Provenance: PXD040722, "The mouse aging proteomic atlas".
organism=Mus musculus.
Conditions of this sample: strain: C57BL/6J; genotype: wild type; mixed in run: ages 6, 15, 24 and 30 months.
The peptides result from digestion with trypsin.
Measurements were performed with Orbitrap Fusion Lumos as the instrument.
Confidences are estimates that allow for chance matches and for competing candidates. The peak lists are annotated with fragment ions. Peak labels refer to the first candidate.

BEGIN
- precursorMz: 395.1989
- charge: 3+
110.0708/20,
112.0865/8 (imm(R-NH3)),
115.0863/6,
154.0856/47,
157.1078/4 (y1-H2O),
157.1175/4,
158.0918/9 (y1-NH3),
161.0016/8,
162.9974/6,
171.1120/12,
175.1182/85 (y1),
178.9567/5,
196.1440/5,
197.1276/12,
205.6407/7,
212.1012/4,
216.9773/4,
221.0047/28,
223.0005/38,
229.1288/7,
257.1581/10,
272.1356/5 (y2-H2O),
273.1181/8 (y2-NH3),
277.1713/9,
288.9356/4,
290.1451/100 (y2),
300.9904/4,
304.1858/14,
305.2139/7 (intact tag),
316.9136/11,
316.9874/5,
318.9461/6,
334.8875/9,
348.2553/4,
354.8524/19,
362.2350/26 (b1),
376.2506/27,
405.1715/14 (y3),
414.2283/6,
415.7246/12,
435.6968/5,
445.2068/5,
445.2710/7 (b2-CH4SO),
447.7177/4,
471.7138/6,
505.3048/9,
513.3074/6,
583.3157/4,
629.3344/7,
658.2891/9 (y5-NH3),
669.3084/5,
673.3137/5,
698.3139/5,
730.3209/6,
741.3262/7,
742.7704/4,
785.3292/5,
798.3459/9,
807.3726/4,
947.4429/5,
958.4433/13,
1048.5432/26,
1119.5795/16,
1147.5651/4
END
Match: (+304.21)-GM(+15.99)NRDDR
Est. probability: 95%
PTMs: a TMTpro tag on the N-terminus and oxidation on M2
Elemental formula: C39[13C]7H79N15[15N]2O17S
Explained intensity: 35%
Cleavages seen: 4 of 6
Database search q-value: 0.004
Measured neutral mass: 1182.575 Da
Order not shown by the fragments: M2-R4